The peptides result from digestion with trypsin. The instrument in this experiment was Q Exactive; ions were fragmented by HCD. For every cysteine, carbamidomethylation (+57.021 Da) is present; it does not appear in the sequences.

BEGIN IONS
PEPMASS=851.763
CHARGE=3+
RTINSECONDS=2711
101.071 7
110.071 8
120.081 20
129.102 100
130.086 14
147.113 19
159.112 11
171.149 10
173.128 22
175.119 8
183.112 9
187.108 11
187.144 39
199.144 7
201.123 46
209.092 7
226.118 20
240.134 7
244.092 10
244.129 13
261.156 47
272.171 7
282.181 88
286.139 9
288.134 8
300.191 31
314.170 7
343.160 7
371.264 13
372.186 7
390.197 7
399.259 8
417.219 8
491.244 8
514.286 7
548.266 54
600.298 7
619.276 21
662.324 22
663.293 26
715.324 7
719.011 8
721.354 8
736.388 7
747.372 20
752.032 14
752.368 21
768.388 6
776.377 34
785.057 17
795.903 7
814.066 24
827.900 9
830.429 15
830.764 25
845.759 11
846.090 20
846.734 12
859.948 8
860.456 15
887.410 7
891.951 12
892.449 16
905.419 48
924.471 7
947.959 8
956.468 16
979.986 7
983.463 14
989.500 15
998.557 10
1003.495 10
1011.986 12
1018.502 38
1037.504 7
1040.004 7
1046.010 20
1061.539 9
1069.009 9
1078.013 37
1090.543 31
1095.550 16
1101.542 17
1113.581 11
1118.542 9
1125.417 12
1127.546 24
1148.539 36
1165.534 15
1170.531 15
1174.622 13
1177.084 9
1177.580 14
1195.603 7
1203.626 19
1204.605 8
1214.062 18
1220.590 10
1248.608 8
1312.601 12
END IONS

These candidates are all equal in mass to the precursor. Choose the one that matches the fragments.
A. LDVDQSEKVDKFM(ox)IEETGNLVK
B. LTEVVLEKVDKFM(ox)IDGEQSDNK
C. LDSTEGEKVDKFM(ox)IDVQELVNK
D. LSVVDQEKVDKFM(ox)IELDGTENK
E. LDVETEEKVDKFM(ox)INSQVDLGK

D, namely LSVVDQEKVDKFM(ox)IELDGTENK. Compare the matched b and y ions: 3 for A, 3 for B, 4 for C, 25 for D and 7 for E.

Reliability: 99%
Fragment matches: 101.07 imm Q | 120.08 imm F | 129.10 y1-H2O | 130.09 y1-NH3 | 147.11 y1 | 159.11 int(SV-CO) | 171.15 int(VV-CO) | 173.13 a2 | 183.11 b2-H2O | 187.11 int(SV) | 199.14 int(VV) | 201.12 b2 | 244.09 int(DQ) | 244.13 y2-NH3 | 261.16 y2 | 282.18 b3-H2O | 286.14 int(LDG) | 300.19 b3 | 314.17 int(VVD) | 343.16 int(VDQ) | 371.26 a4 | 372.19 y3-H2O | 390.20 y3 | 399.26 b4 | 491.24 y4 | 514.29 b5 | 548.27 y5 | 663.29 y6 | 752.03 y19³⁺ | 752.37 y19³⁺ isotope | 768.39 b13²⁺ | 776.38 y7 | 785.06 y20³⁺ | 795.90 y14-CH4SO²⁺ | 814.07 y21³⁺ | 827.90 y14²⁺ | 830.43 precursor-CH4SO³⁺ | 830.76 precursor-CH4SO³⁺ isotope | 845.76 precursor-H2O³⁺ | 846.09 precursor-NH3³⁺ | 859.95 y15-CH4SO²⁺ | 860.46 y15-CH4SO²⁺ isotope | 887.41 y8-H2O | 891.95 y15²⁺ | 892.45 y15²⁺ isotope | 905.42 y8 | 924.47 y16-CH4SO²⁺ | 947.96 y16-NH3²⁺ | 956.47 y16²⁺ | 998.56 b9 | 1011.99 y17-NH3²⁺ | 1018.50 y9 | 1046.01 y18-CH4SO²⁺ | 1069.01 y18-H2O²⁺ | 1078.01 y18²⁺ | 1095.55 y19-CH4SO²⁺ | 1101.54 y10-CH4SO | 1113.58 b10 | 1118.54 y19-H2O²⁺ | 1127.55 y19²⁺ | 1165.53 y10 | 1177.08 y20²⁺ | 1177.58 y20²⁺ isotope | 1220.59 y21²⁺ | 1248.61 y11-CH4SO | 1312.60 y11